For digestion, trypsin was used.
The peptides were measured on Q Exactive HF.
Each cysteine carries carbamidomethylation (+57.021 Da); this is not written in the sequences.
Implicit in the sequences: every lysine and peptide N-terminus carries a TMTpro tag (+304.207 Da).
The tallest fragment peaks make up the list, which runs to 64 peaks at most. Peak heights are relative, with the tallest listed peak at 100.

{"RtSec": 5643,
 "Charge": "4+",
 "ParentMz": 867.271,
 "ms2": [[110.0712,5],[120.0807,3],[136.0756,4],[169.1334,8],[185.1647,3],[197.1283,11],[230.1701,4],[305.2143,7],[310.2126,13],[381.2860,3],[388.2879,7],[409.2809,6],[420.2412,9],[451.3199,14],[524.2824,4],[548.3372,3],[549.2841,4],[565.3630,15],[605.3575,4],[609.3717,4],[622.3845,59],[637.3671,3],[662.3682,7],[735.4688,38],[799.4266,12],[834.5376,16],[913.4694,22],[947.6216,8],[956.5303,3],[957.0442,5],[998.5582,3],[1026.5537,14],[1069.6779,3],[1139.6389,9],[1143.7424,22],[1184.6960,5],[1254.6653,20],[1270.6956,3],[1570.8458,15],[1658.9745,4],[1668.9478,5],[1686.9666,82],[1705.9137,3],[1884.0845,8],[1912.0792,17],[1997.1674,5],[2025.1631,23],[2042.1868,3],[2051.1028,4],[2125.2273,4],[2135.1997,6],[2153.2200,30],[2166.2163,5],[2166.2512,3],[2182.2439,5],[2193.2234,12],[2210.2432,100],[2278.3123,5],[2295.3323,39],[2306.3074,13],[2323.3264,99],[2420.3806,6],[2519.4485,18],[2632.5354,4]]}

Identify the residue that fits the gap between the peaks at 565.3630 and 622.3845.
Gap of 57.0215 observed, consistent with residue mass 57.0215 for glycine (G).

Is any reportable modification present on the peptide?
Yes, the peptide bears deamidation on N1.

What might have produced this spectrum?
#1 N(deam)ELHNLLDKPQLQGIPVLVLGNK | firm, 99%

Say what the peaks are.
ion	m/z
b14	2210.2432
b15	2323.3264
b9	1686.9666
y3	622.3845
a15	2295.3323
y4	735.4688
b13	2153.2200
b12	2025.1631
y8	1143.7424
b5	913.4694
b8	1254.6653
b17	2519.4485
b11	1912.0792
y5	834.5376
y2	565.3630
b6	1026.5537
y1	451.3199
b15-17	2306.3074
internal-IPV	310.2126
b4	799.4266
b14-17	2193.2234
internal-PV	197.1283
b7	1139.6389
b1	420.2412
y6	947.6216
a11	1884.0845
internal-PV-28	169.1334
b3	662.3682
whole tag	305.2143
b16	2420.3806
b13-18	2135.1997
internal-PVLV	409.2809
b9-18	1668.9478
immonium H	110.0712
a12	1997.1674
a14	2182.2439
b2	549.2841
a9	1658.9745
b18	2632.5354
a13	2125.2273
internal-PQLQG	524.2824
y3-17	605.3575
a6	998.5582
y2-17	548.3372
internal-PQLQGI	637.3671